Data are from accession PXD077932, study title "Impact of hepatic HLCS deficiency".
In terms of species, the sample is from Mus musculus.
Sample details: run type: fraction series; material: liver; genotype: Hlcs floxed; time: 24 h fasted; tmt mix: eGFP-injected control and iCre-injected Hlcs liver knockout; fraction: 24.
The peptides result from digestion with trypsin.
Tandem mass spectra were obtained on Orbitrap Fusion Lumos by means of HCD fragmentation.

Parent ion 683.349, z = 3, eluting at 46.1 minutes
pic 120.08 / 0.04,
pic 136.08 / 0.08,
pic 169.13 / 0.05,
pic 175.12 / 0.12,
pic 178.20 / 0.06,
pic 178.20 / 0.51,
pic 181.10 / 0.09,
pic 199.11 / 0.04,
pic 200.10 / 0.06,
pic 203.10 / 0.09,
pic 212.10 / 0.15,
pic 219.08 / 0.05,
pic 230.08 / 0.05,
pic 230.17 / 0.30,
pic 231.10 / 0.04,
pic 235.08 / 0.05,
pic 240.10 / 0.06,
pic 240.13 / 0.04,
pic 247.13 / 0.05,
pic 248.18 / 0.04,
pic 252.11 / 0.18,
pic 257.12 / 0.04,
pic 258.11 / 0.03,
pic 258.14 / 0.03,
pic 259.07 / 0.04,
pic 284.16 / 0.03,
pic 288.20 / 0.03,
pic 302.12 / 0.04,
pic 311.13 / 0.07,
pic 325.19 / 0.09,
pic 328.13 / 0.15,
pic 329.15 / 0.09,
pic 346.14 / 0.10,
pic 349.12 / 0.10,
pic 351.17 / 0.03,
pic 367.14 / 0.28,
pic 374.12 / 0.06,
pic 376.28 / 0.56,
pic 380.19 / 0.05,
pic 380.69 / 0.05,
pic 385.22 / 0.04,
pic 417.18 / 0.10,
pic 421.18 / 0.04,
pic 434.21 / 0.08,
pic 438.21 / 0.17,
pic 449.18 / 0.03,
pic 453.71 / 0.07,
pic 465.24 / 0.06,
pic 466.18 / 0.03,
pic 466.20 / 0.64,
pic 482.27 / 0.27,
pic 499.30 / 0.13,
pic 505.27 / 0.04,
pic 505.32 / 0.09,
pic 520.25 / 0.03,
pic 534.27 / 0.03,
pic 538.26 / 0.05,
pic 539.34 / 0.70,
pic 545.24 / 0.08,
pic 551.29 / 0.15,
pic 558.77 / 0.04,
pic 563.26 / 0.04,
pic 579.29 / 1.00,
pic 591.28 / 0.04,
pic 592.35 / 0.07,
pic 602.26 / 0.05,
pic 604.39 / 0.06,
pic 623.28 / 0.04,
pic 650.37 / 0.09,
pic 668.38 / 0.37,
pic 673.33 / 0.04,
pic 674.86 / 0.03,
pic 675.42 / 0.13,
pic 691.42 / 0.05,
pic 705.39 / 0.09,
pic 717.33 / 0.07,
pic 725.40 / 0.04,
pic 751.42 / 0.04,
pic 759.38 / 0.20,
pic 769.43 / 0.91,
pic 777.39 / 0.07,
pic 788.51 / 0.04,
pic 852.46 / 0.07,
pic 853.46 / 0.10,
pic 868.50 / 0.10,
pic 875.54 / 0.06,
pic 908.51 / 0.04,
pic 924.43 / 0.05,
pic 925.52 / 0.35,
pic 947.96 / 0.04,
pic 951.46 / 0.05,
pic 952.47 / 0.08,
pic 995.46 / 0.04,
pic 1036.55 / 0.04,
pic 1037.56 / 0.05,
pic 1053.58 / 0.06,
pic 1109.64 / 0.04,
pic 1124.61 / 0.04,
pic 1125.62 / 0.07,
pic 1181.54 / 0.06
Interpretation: HNDVIPTM[Oxidation]AQGVTEYK[TMT6plex] [very high]
Theoretical neutral mass: 2047.0247 Da; Matched intensity: 68%; Backbone bonds with an ion: 13 of 15; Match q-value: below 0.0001; Protein match: [Pyruvate dehydrogenase (acetyl-transferring)] kinase isozyme 1, mitochondrial (Pdk1, Q8BFP9); Position in protein: 149-164; Observed mass: 2047.025 Da
Assignments: imm Y (136.08), internal PT-H2O (181.10), internal PT (199.11), internal AQ (200.10), internal TE-CO (203.10), internal M[Oxidation]A (219.08), internal ND (230.08), intact tag (230.17), internal TE (231.10), b2-NH3 (235.08), internal GVT-H2O (240.13), b2 (252.11), internal AQG (257.12), internal GVT (258.14), internal PTM[Oxidation]-H2O (328.13), internal NDV (329.15), internal PTM[Oxidation] (346.14), b3-H2O (349.12), b3 (367.14), y1 (376.28), b7-H2O 2+ (380.19), y4 2+ (385.22), internal PTM[Oxidation]A (417.18), a4 (438.21), b4-NH3 (449.18), b8-H2O 2+ (453.71), b4 (466.20), y2 (539.34), internal PTM[Oxidation]AQ (545.24), a5 (551.29), b5 (579.29), internal PTM[Oxidation]AQG (602.26), y3-H2O (650.37), y3 (668.38), y4-H2O (751.42), b7-H2O (759.38), y4 (769.43), b7 (777.39), y5 (868.50), b8 (924.43), y6 (925.52), b9 (995.46), y7-NH3 (1036.55), y7-NH3 isotope (1037.56), y7 (1053.58), y8 (1124.61)